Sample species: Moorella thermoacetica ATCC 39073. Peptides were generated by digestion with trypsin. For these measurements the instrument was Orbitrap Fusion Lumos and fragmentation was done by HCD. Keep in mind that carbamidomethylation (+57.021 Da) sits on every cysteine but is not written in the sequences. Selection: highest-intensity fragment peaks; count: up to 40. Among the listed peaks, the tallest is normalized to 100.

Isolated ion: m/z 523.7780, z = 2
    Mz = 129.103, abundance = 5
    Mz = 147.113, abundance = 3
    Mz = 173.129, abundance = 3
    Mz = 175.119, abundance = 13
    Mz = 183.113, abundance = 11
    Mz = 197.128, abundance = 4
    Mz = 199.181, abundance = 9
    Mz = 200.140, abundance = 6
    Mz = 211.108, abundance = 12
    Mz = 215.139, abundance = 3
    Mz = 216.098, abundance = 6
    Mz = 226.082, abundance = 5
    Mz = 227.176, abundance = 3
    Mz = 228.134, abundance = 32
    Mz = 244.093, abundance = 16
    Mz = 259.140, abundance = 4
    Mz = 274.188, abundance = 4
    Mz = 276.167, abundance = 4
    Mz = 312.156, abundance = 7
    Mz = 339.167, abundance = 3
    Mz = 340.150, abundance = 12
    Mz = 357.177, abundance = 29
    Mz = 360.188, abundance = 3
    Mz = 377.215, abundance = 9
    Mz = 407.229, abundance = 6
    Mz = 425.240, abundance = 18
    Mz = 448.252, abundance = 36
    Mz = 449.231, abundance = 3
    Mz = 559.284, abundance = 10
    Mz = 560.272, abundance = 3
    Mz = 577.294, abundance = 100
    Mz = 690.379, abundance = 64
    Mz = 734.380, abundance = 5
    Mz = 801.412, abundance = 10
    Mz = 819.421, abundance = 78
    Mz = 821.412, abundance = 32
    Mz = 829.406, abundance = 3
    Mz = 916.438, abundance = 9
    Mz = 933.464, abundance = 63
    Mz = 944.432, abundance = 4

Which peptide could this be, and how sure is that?
1. INEIEATTR (99%)

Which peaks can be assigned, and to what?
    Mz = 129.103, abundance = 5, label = n/a
    Mz = 147.113, abundance = 3, label = n/a
    Mz = 173.129, abundance = 3, label = n/a
    Mz = 175.119, abundance = 13, label = y1
    Mz = 183.113, abundance = 11, label = n/a
    Mz = 197.128, abundance = 4, label = n/a
    Mz = 199.181, abundance = 9, label = n/a
    Mz = 200.140, abundance = 6, label = a2
    Mz = 211.108, abundance = 12, label = b2-NH3
    Mz = 215.139, abundance = 3, label = n/a
    Mz = 216.098, abundance = 6, label = int. NE-CO
    Mz = 226.082, abundance = 5, label = int. NE-H2O
    Mz = 227.176, abundance = 3, label = n/a
    Mz = 228.134, abundance = 32, label = b2
    Mz = 244.093, abundance = 16, label = int. NE
    Mz = 259.140, abundance = 4, label = y2-NH3
    Mz = 274.188, abundance = 4, label = n/a
    Mz = 276.167, abundance = 4, label = y2
    Mz = 312.156, abundance = 7, label = n/a
    Mz = 339.167, abundance = 3, label = b3-H2O
    Mz = 340.150, abundance = 12, label = b3-NH3
    Mz = 357.177, abundance = 29, label = b3
    Mz = 360.188, abundance = 3, label = y3-NH3
    Mz = 377.215, abundance = 9, label = y3
    Mz = 407.229, abundance = 6, label = n/a
    Mz = 425.240, abundance = 18, label = n/a
    Mz = 448.252, abundance = 36, label = y4
    Mz = 449.231, abundance = 3, label = n/a
    Mz = 559.284, abundance = 10, label = y5-H2O
    Mz = 560.272, abundance = 3, label = y5-NH3
    Mz = 577.294, abundance = 100, label = y5
    Mz = 690.379, abundance = 64, label = y6
    Mz = 734.380, abundance = 5, label = n/a
    Mz = 801.412, abundance = 10, label = y7-H2O
    Mz = 819.421, abundance = 78, label = y7
    Mz = 821.412, abundance = 32, label = n/a
    Mz = 829.406, abundance = 3, label = n/a
    Mz = 916.438, abundance = 9, label = y8-NH3
    Mz = 933.464, abundance = 63, label = y8
    Mz = 944.432, abundance = 4, label = n/a

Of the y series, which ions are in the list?
y1, y2, y3, y4, y5, y6, y7 and y8.

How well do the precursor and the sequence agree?
The error is +1.0 ppm relative to the theoretical m/z of 523.7775.

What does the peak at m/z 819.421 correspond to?
Ion y7 is the peak at m/z 819.421: the last 7 residues (EIEATTR), charge 1+.

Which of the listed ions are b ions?
b2 and b3.